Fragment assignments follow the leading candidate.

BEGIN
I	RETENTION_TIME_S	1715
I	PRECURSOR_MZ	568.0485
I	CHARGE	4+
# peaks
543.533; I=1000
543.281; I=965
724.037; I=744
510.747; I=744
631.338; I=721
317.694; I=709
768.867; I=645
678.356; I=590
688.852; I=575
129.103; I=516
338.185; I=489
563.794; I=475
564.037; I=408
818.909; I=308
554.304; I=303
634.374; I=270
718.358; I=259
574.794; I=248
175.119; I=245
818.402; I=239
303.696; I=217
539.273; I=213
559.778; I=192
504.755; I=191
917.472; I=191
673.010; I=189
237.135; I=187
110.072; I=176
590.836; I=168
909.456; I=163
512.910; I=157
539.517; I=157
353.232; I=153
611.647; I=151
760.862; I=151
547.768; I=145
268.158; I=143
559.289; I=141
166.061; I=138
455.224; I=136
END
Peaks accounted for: 175.119 y1 +R | 338.185 y2 +Y | 510.747 y8 2+ | 574.794 y9 2+ +K | 631.338 y10 2+ +I | 688.852 y11 2+ +D | 768.867 y12 2+ +C(+57.02) | 512.910 y12 3+ | 818.402 y13 2+ +V | 678.356 y16 3+ +RLQ | 724.037 y17 3+ +H | 543.281 y17 4+ | 237.135 b2 +VH | 634.374 b5 +RLQ | 317.694 b5 2+ | 504.755 b8 2+ +VC(+57.02)D | 563.794 parent-NH3 4+ | 110.072 immonium H | 543.533 y17 4+ 13C | 818.909 y13 2+ 13C
Leading candidate: VHRLQVC(+57.02)DIKPRDQGEYR - 0.99
Mass error: +4.5 ppm
Share of listed intensity explained: 70%
Backbone bonds with an ion: 10 of 17
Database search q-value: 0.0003
Protein: Titin (TTN, A0ABM5EUM0)
Species: Pogona vitticeps
Observed mass: 2268.165 Da
Stretches of unproven order: R3-Q5, P11-E16

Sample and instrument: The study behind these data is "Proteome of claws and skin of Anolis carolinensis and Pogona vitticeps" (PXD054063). The study's record names Anolis carolinensis and Pogona vitticeps. Digestion was done with trypsin. Run on Orbitrap Exploris 480, fragmented with HCD.